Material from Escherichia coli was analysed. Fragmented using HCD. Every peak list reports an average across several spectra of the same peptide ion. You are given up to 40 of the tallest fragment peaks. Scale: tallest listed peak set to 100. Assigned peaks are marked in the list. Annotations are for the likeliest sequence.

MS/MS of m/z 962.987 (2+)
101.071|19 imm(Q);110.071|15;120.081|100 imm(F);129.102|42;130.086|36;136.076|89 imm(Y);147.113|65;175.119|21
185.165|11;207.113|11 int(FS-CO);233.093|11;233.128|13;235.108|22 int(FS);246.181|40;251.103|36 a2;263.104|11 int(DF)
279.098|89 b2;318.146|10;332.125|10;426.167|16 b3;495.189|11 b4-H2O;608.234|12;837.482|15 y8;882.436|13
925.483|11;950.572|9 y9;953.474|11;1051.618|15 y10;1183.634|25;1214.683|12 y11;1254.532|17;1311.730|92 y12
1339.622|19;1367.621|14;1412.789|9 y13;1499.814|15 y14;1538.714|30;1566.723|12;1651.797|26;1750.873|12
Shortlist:
* YDFSTPYTISGIQALVK with a sodium ion in place of a proton (+21.982 Da) (unlocalised): 99%
Organism: Escherichia coli